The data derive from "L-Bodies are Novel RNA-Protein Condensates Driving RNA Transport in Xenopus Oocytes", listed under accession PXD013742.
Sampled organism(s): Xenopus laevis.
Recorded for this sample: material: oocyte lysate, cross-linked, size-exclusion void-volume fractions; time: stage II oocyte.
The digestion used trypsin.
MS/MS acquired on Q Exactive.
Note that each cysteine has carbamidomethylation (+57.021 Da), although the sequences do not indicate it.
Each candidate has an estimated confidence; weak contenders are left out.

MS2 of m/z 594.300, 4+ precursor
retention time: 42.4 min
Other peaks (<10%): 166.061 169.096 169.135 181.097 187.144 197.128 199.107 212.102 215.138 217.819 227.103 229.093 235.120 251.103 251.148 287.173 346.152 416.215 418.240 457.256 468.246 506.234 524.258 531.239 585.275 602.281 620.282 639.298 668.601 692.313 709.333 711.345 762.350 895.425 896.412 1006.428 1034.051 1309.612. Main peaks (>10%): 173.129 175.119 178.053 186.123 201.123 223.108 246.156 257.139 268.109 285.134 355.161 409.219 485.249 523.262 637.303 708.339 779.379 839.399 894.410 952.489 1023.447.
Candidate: SLFHPEQLITGKEDAANNYAR - firm
Modifications: none
Chemical formula: C104H160N30O34
Calculated mass: 2373.1713 Da
Bond coverage: 15 of 20
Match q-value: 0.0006
Annotated peaks:
ion	m/z
y1	175.119
y2	246.156
y3	409.219
y4	523.262
y5	637.303
y6	708.339
y7	779.379
y8	894.410
y9	1023.447
y12	1309.612
b2	201.123
b4	485.249
b6	711.345
b7	839.399
b8	952.489
y4-17	506.234
y5-17	620.282
y7-17	762.350
y9-17	1006.428
a2	173.129
a4	457.256
internal GK	186.123
internal IT-28	187.144
internal IT-18	197.128
internal PE-28	199.107
internal IT	215.138
internal PE	227.103
internal NN	229.093
internal HP	235.120
internal FH-28	257.139
internal FH	285.134
internal TGK	287.173
internal PEQ	355.161
internal TGKE	416.215
internal PEQL	468.246